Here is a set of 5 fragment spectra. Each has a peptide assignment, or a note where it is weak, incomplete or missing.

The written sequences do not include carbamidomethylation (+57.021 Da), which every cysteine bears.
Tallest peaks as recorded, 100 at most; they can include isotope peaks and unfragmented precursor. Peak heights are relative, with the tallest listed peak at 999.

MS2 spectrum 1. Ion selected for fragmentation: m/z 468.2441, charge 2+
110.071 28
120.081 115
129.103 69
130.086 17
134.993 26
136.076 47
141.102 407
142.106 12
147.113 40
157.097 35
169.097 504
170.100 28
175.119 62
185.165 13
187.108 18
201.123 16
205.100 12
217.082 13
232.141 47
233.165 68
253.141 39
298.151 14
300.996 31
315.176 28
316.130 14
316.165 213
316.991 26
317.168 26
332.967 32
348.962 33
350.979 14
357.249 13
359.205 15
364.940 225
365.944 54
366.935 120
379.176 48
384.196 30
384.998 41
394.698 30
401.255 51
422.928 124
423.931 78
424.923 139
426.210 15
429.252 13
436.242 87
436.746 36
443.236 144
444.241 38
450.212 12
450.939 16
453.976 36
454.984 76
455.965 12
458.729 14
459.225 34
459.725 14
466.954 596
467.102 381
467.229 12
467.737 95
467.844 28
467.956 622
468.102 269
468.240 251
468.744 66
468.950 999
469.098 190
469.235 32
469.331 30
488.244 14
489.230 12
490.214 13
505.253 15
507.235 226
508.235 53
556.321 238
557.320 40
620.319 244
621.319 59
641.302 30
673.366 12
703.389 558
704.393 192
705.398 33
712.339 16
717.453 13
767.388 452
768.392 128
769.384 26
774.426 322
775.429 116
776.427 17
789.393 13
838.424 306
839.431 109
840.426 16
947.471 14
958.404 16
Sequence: PAFIQM(ox)GR - 0.99
Share of listed intensity explained: 51%
Annotation:
120.081  imm(F)
141.102  a2
142.106  a2+i
169.097  b2
170.100  b2+i
175.119  y1
232.141  y2
315.176  y3-CH4SO
316.165  b3
317.168  b3+i
379.176  y3
384.196  y6²⁺
401.255  a4
429.252  b4
436.242  parent-CH4SO²⁺
436.746  parent-CH4SO²⁺+i
443.236  y4-CH4SO
444.241  y4-CH4SO+i
468.240  parent²⁺
468.744  parent²⁺+i
507.235  y4
508.235  y4+i
556.321  y5-CH4SO
557.320  y5-CH4SO+i
620.319  y5
621.319  y5+i
703.389  y6-CH4SO
704.393  y6-CH4SO+i
705.398  y6-CH4SO+2i
767.388  y6
768.392  y6+i
774.426  y7-CH4SO
775.429  y7-CH4SO+i
776.427  y7-CH4SO+2i
838.424  y7
839.431  y7+i

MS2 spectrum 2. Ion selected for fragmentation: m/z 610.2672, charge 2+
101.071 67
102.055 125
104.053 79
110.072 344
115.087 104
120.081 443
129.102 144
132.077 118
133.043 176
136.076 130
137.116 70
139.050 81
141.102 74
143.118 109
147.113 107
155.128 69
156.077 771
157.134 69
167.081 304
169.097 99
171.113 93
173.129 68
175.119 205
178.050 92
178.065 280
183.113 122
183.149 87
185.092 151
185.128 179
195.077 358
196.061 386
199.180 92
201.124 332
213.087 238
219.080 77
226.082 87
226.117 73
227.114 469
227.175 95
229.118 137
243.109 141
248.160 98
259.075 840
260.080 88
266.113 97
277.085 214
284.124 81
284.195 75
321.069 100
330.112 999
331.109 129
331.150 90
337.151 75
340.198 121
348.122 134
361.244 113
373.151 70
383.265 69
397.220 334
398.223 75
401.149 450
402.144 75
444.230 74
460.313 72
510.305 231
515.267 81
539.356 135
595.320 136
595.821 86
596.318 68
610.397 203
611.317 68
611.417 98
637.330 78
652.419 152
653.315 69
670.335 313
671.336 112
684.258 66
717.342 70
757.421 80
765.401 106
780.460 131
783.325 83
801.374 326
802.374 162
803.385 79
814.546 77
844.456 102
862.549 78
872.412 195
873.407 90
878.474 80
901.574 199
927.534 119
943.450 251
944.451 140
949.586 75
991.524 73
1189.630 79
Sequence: EM(ox)AAMCLGLAH - 0.99
Share of listed intensity explained: 46%
Annotation:
102.055  a1
104.053  imm(M)
110.072  imm(H)
133.043  imm(C(cam))
156.077  y1
213.087  b2-CH4SO
227.114  y2
259.075  b2-H2O
260.080  b2-H2O+i
277.085  b2
284.124  b3-CH4SO
284.195  int(LGL)
330.112  b3-H2O
340.198  y3
348.122  b3
397.220  y4
398.223  y4+i
401.149  b4-H2O
444.230  int(CLGL)
510.305  y5
670.335  y6
671.336  y6+i
801.374  y7
802.374  y7+i
803.385  y7+2i
872.412  y8
943.450  y9
944.451  y9+i

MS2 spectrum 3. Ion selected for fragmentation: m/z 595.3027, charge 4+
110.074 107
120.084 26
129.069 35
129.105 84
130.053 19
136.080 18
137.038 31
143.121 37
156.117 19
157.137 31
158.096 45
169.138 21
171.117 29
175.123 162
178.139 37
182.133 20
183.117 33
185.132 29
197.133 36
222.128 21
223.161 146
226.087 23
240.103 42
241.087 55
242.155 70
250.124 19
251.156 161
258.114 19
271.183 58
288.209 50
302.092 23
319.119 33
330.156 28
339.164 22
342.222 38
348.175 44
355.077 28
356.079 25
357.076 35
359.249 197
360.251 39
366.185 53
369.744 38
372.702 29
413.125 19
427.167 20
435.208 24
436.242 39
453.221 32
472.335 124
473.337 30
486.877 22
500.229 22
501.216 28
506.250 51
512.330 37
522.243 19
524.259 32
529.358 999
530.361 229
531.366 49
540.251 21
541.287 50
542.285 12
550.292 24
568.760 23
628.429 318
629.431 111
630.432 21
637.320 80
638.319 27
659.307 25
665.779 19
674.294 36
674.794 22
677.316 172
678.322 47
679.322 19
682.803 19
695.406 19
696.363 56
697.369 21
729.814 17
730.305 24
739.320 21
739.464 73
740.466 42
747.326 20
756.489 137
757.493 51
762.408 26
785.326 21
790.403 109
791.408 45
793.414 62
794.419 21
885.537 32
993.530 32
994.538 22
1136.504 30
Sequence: (carb)-RHIDSAHLYNNEEQVGLAIR - 0.60
Annotation:
110.074  imm(H)

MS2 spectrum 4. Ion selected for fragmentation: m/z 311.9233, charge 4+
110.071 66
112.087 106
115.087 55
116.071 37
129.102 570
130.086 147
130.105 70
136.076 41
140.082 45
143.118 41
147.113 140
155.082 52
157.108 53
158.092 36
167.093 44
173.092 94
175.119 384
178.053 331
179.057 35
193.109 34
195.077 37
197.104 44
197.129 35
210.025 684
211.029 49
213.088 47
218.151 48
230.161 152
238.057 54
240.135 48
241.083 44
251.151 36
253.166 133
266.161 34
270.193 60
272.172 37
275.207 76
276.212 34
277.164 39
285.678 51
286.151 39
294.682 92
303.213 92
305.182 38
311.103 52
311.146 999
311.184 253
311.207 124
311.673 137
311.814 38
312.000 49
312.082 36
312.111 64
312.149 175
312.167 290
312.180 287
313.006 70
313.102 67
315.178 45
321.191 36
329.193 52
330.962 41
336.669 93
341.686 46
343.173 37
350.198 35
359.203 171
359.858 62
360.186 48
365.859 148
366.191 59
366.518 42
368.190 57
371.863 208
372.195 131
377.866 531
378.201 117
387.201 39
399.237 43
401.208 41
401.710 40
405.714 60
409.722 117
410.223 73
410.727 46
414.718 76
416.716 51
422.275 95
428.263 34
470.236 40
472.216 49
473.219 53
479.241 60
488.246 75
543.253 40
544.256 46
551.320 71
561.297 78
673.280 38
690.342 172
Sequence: LRREEEERK - 0.99
Share of listed intensity explained: 23%
Annotation:
112.087  imm(R-NH3)
129.102  y1-H2O
130.086  y1-NH3
130.105  y1-H2O+i
147.113  y1
253.166  b2-NH3
270.193  b2
303.213  y2
336.669  y5-H2O²⁺
377.866  y8³⁺
378.201  y8³⁺+i
479.241  y7-H2O²⁺
488.246  y7²⁺
561.297  y4
690.342  y5

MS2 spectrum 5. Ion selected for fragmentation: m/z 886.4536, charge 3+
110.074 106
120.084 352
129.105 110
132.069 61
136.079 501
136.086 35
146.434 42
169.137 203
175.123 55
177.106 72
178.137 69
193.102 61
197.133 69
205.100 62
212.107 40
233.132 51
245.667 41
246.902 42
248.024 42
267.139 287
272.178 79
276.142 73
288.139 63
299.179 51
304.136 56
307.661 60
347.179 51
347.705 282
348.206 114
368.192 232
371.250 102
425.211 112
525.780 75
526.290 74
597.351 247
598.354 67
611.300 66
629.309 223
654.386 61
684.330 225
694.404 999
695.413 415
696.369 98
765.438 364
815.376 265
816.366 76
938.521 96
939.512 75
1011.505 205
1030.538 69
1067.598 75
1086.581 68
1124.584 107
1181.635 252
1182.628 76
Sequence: VKLNDGHFM(ox)PVLGFGTYAPPEVPR - 0.60
Annotation:
120.084  imm(F)
765.438  y7

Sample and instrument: organism=Homo sapiens. Fragment ions were generated by HCD.